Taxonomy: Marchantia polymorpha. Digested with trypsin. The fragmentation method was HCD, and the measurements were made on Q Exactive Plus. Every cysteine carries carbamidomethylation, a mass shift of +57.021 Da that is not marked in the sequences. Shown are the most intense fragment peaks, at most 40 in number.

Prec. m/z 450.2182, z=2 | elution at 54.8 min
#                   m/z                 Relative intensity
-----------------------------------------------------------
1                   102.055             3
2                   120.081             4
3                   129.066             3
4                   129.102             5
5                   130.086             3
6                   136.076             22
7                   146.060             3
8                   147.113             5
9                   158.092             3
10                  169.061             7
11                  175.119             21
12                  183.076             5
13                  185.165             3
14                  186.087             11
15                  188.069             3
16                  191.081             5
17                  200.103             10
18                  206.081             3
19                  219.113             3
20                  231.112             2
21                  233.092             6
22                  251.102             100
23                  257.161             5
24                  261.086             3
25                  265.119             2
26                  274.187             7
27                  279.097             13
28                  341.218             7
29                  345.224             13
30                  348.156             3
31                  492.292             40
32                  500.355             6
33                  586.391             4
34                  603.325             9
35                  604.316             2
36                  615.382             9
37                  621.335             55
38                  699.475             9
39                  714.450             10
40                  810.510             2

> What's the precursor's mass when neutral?
898.422 Da [(m/z − 1.00728) × 2].

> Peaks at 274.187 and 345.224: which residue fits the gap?
The peaks are 71.037 apart, matching alanine (A) with residue mass 71.037.

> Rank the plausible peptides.
DYEFAVR
ID confidence: 0.99
Could also be: n/a

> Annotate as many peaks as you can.
175.119 -> y1; 274.187 -> y2; 345.224 -> y3; 492.292 -> y4; 621.335 -> y5; 279.097 -> b2; 158.092 -> y1-NH3; 257.161 -> y2-NH3; 603.325 -> y5-H2O; 261.086 -> b2-H2O; 251.102 -> a2; 219.113 -> int. FA; 348.156 -> int. EFA; 102.055 -> imm(E); 120.081 -> imm(F); 136.076 -> imm(Y)